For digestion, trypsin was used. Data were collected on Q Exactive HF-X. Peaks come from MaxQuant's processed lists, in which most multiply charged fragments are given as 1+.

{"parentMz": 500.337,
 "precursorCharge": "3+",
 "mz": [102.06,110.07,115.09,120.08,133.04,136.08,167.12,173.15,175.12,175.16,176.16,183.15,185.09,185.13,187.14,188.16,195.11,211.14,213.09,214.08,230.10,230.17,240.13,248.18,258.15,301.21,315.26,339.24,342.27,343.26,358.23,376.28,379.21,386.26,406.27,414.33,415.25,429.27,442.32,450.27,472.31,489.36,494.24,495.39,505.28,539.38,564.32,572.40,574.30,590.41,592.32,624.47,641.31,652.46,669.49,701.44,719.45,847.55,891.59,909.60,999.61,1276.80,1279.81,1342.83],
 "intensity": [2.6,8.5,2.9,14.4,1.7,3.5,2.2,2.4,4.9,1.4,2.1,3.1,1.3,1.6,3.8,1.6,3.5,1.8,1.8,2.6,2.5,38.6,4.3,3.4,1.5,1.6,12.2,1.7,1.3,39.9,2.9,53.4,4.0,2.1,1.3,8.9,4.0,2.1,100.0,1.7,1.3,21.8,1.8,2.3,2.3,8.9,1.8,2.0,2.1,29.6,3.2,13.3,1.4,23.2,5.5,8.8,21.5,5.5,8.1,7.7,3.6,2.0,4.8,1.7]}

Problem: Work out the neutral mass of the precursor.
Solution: The m/z less the proton mass (1.00728), all multiplied by 3, is 1497.989 Da.

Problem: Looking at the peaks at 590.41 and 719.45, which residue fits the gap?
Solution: The step is 129.04; glutamate (E) has residue mass 129.04 and matches it.

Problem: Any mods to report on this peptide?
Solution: Yes, it has a TMT 6/10/11-plex tag on K5 and a TMT 6/10/11-plex tag on K9.

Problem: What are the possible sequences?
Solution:
1. LVPLK[TMT6plex]ETIK[TMT6plex] (0.99)

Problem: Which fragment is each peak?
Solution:
102.06,imm E
230.17,cleaved tag
376.28,y1+
489.36,y2+
572.40,y3-H2O+
590.41,y3+
701.44,y4-H2O+
719.45,y4+
891.59,b6-H2O+
909.60,b6+